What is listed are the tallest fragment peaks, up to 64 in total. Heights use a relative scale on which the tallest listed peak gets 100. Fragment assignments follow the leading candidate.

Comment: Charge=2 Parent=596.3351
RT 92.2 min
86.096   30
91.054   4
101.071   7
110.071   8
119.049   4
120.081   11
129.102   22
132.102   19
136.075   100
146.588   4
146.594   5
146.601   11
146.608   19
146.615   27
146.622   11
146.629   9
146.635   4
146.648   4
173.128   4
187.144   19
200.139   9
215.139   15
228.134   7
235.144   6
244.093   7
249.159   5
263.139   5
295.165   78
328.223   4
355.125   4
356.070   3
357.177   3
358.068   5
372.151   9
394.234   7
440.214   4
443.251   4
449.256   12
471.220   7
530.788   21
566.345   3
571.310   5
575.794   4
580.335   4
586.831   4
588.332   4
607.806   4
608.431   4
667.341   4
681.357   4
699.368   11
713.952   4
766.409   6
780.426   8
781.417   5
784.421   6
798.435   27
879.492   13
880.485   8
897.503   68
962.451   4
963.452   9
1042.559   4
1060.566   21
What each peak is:
| m/z | ion |
|---|---|
| 132.102 | y(1) |
| 295.165 | y(2) |
| 394.234 | y(3) |
| 215.139 | b(2) |
| 328.223 | b(3) |
| 443.251 | b(4) |
| 571.310 | b(5) |
| 699.368 | b(6) |
| 798.435 | b(7) |
| 897.503 | b(8) |
| 1060.566 | b(9) |
| 681.357 | b(6)-H2O |
| 780.426 | b(7)-H2O |
| 879.492 | b(8)-H2O |
| 880.485 | b(8)-NH3 |
| 1042.559 | b(9)-H2O |
| 187.144 | a(2) |
| 200.139 | int QV-CO |
| 228.134 | int QV |
| 235.144 | int VY-CO |
| 244.093 | int DQ |
| 263.139 | int VY |
| 357.177 | int IDQ |
| 372.151 | int DQQ |
| 471.220 | int DQQV |
| 86.096 | L/I immonium |
| 101.071 | Q immonium |
| 136.075 | Y immonium |
Putative peptide: TLIDQQVVYI (0.99)
Modifications: none
Matched intensity: 66%
Cleavages seen: 8 of 9
From protein: ATP-dependent RNA helicase DHX8 (DHX8, Q14562)
Neutral mass: 1190.656 Da
Residues the ladder does not order: T1-L2

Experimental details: The sample was sourced from Homo sapiens. HLA-I complexes from SK-N-MC/HLA-A*02:01 cells were immunoprecipitated (bb7.2 then w6/32) and acid-eluted. Peptides were fractionated on monolithic C18 RP-HPLC into pools, then analysed label-free on an Orbitrap Fusion. The sample: run type: fraction series; strain: SK-N-MC expressing HLA-A*02:01; material: cells; health: Ewing sarcoma; treatment: interferon gamma; dose: 100 IU/mL; time: 24 h; extract: HLA class I peptides (bb7.2 immunoprecipitation); fraction: 6. Peptides analyzed as is, no protease digest. MS instrument: Orbitrap Fusion | fragmentation: HCD.